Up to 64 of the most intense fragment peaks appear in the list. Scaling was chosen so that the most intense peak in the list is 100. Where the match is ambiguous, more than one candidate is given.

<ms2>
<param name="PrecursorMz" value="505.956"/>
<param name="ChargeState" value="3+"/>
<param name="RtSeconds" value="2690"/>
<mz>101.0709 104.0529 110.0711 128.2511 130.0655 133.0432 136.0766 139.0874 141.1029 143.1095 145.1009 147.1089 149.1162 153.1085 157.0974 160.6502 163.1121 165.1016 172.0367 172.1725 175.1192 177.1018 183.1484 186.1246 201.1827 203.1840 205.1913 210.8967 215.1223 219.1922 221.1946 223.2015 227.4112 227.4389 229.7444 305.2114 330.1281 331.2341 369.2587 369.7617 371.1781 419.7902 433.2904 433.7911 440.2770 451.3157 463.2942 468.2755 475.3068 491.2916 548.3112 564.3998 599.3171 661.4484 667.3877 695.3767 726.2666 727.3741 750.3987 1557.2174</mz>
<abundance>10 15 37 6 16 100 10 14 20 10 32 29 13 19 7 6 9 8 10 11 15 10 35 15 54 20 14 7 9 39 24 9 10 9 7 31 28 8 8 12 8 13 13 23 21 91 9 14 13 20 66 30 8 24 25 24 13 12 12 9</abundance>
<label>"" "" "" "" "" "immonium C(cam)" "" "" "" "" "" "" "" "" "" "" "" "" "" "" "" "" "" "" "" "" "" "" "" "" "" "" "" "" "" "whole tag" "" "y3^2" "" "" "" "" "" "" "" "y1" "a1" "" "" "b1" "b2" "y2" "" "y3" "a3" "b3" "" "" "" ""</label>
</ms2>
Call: [+304.2054]-WGFC[+57.0215]PIK[+304.2054], high
PTMs: an iTRAQ 8-plex tag on the N-terminus, carbamidomethylation on C4 and an iTRAQ 8-plex tag on K7
Chemical formula: C58[13C]14H110N16[15N]2O15S
Intensity explained: 36%
Observed mass: 1514.846 Da

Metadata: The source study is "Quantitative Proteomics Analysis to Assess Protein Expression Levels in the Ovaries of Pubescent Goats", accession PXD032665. Source organism: Capra hircus. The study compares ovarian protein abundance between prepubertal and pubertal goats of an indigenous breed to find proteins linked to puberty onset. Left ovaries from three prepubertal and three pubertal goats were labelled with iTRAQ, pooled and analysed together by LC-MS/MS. Sample conditions: strain: Anhui white goat; material: ovary; itraq mix: prepubertal and pubertal ovaries. Enzyme: trypsin. Data acquired on Q Exactive HF.